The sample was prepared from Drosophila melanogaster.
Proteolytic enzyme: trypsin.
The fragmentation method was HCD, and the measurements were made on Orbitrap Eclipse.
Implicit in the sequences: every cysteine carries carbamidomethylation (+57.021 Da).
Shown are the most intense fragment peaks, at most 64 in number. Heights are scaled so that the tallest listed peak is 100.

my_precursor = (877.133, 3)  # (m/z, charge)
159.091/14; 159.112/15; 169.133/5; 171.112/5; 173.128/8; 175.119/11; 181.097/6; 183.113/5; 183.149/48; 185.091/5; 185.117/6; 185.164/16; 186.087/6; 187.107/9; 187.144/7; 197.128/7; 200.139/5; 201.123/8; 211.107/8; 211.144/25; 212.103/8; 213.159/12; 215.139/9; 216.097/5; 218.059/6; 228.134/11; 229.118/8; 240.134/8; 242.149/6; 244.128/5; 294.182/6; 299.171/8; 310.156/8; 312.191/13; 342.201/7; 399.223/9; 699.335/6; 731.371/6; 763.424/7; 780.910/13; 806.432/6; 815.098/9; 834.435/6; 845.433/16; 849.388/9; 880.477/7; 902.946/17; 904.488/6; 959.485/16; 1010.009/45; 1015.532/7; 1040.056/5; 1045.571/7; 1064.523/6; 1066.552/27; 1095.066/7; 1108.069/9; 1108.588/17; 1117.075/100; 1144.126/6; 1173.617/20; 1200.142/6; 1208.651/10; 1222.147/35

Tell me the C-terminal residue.
Arginine (R)

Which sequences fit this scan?
SVPITLTLDEVRITIETCNPTTR (prob. 99%)

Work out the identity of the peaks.
159.112 is a2 | 169.133 is int VP-28 | 175.119 is y1 | 183.149 is int PI-28 | 187.107 is b2 | 187.144 is int IT-28 | 197.128 is int VP | 201.123 is int LD-28 | 211.144 is int PI | 212.103 is int NP | 215.139 is int IT | 229.118 is int LD | 294.182 is int PIT-18 | 312.191 is int PIT | 731.371 is y12(2+) | 780.910 is y13(2+) | 815.098 is y21(3+) | 845.433 is y14(2+) | 849.388 is y7 | 902.946 is y15(2+) | 959.485 is y16(2+) | 1010.009 is y17(2+) | 1066.552 is y18(2+) | 1108.069 is y19-18(2+) | 1117.075 is y19(2+) | 1173.617 is y20(2+) | 1222.147 is y21(2+)